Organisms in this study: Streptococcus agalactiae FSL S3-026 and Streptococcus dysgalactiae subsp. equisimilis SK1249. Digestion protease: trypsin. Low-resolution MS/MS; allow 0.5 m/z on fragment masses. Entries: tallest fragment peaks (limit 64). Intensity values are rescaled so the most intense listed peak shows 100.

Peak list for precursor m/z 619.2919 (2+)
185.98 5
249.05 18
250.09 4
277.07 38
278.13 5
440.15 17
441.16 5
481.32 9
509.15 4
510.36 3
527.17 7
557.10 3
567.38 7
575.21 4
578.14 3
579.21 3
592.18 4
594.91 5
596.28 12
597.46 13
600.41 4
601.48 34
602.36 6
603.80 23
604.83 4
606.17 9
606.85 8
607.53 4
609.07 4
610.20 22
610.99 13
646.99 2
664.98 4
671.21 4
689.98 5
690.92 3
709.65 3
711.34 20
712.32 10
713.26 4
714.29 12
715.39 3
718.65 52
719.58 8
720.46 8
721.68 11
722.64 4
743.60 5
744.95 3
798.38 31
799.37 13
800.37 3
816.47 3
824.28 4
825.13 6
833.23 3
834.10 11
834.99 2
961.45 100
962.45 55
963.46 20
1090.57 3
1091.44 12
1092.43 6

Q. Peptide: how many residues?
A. 11 residues in total.

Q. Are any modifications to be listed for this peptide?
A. No.

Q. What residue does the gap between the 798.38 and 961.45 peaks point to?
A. Spacing 163.07 -> tyrosine (Y), residue mass 163.06.

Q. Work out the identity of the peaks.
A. y5+ (567.38); y7+ +SG (711.34); y8+ +S (798.38); y9+ +Y (961.45); y9++ (481.32); y10+ +E (1090.57); b2+ +FE (277.07); b3+ +Y (440.15); b4+ +S (527.17); b6+ +SG (671.21); b10+ (1091.44); b4-H2O+ (509.15); b5-H2O+ (596.28); a2+ (249.05); prec-H2O++ (610.20); b3+ 13C (441.16); y7+ 13C (712.32); y8+ 13C (799.37); y9+ 13C (962.45); b10+ 13C (1092.43)

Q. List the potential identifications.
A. FEYSSGGSYIK
Confidence: 99%

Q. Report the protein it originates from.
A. Serine-threonine rich antigen (sraP, A0AB38VM23, Streptococcus agalactiae), residues 464 to 474 (not unique: other genes encoding it, 5).

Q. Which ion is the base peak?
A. m/z 961.45 represents y9+, namely the last 9 residues (YSSGGSYIK), charge 1+.

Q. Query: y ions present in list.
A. y5, y7, y8, y9 and y10.

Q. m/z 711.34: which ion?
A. The peak at m/z 711.34 comes from y7+, that is, the last 7 residues (SGGSYIK), charge 1+.